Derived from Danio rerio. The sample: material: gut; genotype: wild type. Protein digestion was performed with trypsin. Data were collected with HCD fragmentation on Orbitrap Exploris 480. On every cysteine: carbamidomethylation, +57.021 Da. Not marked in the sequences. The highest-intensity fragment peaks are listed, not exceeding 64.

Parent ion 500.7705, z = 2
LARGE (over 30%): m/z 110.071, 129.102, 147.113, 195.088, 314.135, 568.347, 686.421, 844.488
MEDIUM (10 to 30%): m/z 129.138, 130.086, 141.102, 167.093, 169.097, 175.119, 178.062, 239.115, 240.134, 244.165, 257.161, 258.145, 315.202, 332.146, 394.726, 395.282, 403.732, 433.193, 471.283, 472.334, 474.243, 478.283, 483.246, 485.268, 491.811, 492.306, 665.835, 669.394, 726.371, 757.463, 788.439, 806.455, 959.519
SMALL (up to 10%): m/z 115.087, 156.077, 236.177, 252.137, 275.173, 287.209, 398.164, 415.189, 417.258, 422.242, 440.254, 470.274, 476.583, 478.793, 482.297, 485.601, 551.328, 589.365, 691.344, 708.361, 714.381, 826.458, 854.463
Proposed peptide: GHHTPPVQK (prob. 0.99)
Chemical formula: C44H69N15O12; Theoretical neutral mass: 999.5250 Da; Precursor mass error: +1.4 ppm; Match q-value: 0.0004; Protein match: Cytochrome c oxidase subunit 3 (mt-co3, Q9MIY4); Protein's organism: Danio rerio; Termini: one end was not made by the enzyme; Order not fixed by the main ion series: G1-H2, P5-V7
Fragment assignments:
y1-18	129.10
y5	568.35
b2	195.09
imm H	110.07
y1	147.11
b3-18	314.14
y6	669.39
y7	806.46
y2-17	258.15
b4	433.19
y1-17	130.09
a2	167.09
int. HT	239.12
y2-18	257.16
y7-18	788.44
b3	332.15
y7^2	403.73
b7	726.37
y7-18^2	394.73
y2	275.17
int. PPVQ	422.24
b4-18	415.19
b7-18	708.36
y5-17	551.33